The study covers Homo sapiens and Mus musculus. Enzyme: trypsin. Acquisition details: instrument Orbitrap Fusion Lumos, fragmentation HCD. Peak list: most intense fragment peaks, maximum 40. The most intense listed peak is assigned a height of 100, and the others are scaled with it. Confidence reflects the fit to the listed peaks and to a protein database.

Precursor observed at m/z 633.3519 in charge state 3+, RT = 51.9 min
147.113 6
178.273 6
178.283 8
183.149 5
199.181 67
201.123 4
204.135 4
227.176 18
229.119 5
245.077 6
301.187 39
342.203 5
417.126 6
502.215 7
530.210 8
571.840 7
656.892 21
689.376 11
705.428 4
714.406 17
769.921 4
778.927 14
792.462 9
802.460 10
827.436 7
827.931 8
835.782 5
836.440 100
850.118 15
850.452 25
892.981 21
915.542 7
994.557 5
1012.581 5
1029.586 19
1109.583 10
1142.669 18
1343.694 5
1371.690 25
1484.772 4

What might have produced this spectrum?
IIDEDGLLNLIRTMPGK
Estimated confidence: very high

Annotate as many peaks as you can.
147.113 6 y1+
178.273 6 unknown
178.283 8 unknown
183.149 5 unknown
199.181 67 a2+
201.123 4 int. ID-CO
204.135 4 y2+
227.176 18 b2+
229.119 5 int. ID
245.077 6 int. DE
301.187 39 y3+
342.203 5 b3+
417.126 6 int. DEDG
502.215 7 unknown
530.210 8 unknown
571.840 7 y10++
656.892 21 y12++
689.376 11 y6+
705.428 4 unknown
714.406 17 y13++
769.921 4 y14-H2O++
778.927 14 y14++
792.462 9 unknown
802.460 10 y7+
827.436 7 y15-H2O++
827.931 8 y15-NH3++
835.782 5 unknown
836.440 100 y15++
850.118 15 unknown
850.452 25 unknown
892.981 21 y16++
915.542 7 y8+
994.557 5 unknown
1012.581 5 unknown
1029.586 19 y9+
1109.583 10 unknown
1142.669 18 y10+
1343.694 5 unknown
1371.690 25 unknown
1484.772 4 unknown

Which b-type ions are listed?
b2 and b3.